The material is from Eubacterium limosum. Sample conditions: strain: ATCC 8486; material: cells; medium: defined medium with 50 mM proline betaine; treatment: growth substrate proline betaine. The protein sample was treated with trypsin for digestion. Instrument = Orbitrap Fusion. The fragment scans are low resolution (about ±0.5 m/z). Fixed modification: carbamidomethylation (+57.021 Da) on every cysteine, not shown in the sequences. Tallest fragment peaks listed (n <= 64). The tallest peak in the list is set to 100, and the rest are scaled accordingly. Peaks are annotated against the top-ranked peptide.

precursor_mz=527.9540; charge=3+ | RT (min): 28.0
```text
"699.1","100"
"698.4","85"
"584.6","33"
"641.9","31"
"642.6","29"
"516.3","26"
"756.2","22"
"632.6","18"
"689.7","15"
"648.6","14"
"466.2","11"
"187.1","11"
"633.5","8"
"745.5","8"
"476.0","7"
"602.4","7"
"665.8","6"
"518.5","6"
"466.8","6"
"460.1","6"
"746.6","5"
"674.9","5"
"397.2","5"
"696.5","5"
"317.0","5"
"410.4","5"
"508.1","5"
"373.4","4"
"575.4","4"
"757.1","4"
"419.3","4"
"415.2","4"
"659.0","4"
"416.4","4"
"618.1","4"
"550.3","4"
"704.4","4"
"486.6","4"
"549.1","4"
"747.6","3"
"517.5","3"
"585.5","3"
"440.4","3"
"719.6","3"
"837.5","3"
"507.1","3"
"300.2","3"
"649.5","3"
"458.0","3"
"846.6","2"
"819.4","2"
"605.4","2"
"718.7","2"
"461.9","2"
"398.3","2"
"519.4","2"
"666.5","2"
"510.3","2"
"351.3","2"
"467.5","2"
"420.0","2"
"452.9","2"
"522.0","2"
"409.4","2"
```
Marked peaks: 632.6 -> y6 | 745.5 -> y7 +L | 846.6 -> y8 +T | 584.6 -> y11 2+ +AHL | 641.9 -> y12 2+ +D | 698.4 -> y13 2+ +L | 466.2 -> y13 3+ | 756.2 -> y14 2+ +D | 187.1 -> b2 +AD | 415.2 -> b4 +LD | 837.5 -> b8 | 689.7 -> y13-H2O 2+ | 397.2 -> b4-H2O
Best candidate: ADLDAHLTLTDVAVK (99%)
PTMs: none
Formula: C69H116N18O24
Share of listed intensity explained: 42%
Backbone bonds with an ion: 7 of 14
Residues the ladder does not order: A5-L7, T10-K15